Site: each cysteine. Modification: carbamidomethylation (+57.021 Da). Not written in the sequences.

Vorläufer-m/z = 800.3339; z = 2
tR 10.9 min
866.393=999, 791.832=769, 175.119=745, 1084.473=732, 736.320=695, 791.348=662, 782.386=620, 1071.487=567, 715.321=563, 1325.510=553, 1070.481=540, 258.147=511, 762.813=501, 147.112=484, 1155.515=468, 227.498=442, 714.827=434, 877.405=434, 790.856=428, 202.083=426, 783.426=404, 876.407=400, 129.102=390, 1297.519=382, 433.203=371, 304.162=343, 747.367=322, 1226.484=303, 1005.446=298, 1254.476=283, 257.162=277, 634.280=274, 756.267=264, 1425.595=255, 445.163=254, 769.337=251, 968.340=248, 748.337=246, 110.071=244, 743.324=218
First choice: NSDQASMPDNTAAQK with a sodium ion in place of a proton (+21.982 Da); the site is not settled [90%]
From protein: Myosin-9 (MYH9, F1MQ37); Position in protein: 359-373; Species: Bos taurus
Interpreted peaks:
| m/z | ion |
|---|---|
| 866.393 | y8+ |
| 791.832 | p-NH3++ |
| 1084.473 | y10+ |
| 791.348 | p-H2O++ |
| 1325.510 | b13+ |
| 258.147 | y2-NH3+ |
| 147.112 | y1+ |
| 1155.515 | y11+ |
| 202.083 | b2+ |
| 129.102 | y1-H2O+ |
| 1297.519 | a13+ |
| 1254.476 | b12+ |
| 257.162 | y2-H2O+ |
| 445.163 | b4+ |
| 769.337 | y7+ |
| 968.340 | b9+ |
| 743.324 | y14++ |

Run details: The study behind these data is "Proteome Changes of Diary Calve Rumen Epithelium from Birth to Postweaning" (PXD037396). Organism(s): Bos taurus. Sample conditions: strain: Holstein; material: rumen epithelium. Proteolytic enzyme: trypsin. Fragmentation: HCD; instrument: Q Exactive HF.